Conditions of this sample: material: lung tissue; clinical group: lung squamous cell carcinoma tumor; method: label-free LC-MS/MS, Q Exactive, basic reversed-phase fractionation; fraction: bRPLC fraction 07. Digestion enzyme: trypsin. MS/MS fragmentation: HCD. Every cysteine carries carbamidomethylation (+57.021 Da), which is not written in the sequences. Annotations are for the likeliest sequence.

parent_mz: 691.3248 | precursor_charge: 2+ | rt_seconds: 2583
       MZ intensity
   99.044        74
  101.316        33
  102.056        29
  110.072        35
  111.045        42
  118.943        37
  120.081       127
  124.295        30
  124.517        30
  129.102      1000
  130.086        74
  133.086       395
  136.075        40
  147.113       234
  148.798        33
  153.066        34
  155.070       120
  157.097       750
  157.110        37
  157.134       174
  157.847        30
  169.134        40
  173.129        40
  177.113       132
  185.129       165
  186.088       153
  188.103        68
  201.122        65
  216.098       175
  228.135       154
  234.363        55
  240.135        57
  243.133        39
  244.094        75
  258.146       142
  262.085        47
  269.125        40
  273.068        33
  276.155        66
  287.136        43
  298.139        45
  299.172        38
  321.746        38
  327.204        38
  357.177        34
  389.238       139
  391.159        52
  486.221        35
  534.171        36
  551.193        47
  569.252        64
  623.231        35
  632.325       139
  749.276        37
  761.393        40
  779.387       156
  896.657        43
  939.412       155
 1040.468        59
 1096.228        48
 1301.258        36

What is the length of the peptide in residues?
Peptide length = 11 residues.

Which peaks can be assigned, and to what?
147.113 is y1 +K; 276.155 is y2 +E; 389.238 is y3 +I; 632.325 is y5 +NE; 779.387 is y6 +F; 939.412 is y7 +C; 1040.468 is y8 +T; 157.097 is b1 +(carb)-L; 228.135 is b2 +A; 130.086 is y1-17; 258.146 is y2-18; 569.252 is y9-17^2; 129.102 is a1; 186.088 is int(AN); 188.103 is int(NT-28); 216.098 is int(NT); 243.133 is int(EI); 244.094 is int(NE); 262.085 is int(TC); 269.125 is int(ANT-18); 287.136 is int(ANT); 357.177 is int(NEI); 391.159 is int(FNE); 486.221 is int(NEIE); 551.193 is int(CFNE); 102.056 is Imm-E; 120.081 is Imm-F

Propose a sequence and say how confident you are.
#1 (carb)-LANTCFNEIEK | 0.99

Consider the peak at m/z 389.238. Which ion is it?
At m/z 389.238 the ion is y3, which denotes the last 3 residues (IEK), charge 1+.

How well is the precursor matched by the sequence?
We calculate m/z 691.3245, so the error is +0.5 ppm.